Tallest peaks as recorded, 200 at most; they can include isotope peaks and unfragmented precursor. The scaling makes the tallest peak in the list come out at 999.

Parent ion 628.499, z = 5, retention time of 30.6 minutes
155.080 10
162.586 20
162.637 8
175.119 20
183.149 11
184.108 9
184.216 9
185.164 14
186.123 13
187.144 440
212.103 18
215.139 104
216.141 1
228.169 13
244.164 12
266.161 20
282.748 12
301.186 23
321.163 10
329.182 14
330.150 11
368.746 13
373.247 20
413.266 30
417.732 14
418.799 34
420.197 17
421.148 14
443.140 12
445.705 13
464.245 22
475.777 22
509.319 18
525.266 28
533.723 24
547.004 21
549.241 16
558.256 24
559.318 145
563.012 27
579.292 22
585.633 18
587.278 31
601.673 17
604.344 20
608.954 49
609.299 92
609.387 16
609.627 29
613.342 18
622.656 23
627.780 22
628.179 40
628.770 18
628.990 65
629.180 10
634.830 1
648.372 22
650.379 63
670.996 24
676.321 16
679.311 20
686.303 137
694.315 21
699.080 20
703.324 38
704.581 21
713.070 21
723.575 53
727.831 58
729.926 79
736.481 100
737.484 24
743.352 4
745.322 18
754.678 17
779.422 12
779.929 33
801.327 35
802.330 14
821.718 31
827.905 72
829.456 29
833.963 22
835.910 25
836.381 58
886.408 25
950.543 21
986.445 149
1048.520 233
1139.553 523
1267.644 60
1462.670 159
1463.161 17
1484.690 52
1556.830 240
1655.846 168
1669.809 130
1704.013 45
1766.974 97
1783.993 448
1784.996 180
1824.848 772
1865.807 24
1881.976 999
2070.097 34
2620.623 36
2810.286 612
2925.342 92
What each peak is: a2 = 187.144 | PGG internal = 212.103 | b2 = 215.139 | b2 13C = 216.141 | y2 = 244.164 | y3 = 301.186 | b3 = 329.182 | PGGHA internal = 420.197 | y4 = 464.245 | PGGHAE internal = 549.241 | y15 3+ = 608.954 | y6 = 648.372 | PYC(cam)HK internal = 686.303 | y19 3+ = 754.678 | y10 = 1139.553 | y11 = 1267.644 | y26 2+ = 1462.670 | y26 2+ 13C = 1463.161 | y15 = 1824.848 | y25 = 2810.286
Best hit: TLNPGGHAEHDGKPYC(cam)HKPC(cam)YAALYGPK (0.90)
Modifications: carbamidomethylation on C16 and carbamidomethylation on C20 | Chemical formula: C139H204N40O40S2 | Theoretical neutral mass: 3137.4600 Da | Explained intensity: 38% | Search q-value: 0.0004 | Order not fixed by the main ion series: T1-L2, P4-E9, H10-K13, P14-H17, P19-A22, A23-L24, P27-K28

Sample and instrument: The sample analysed here came from Carassius carassius. Sample conditions: material: brain; extract: phosphopeptides (TiO2 enrichment). Enzymatic digestion was performed using trypsin. Analysis was carried out on Q Exactive.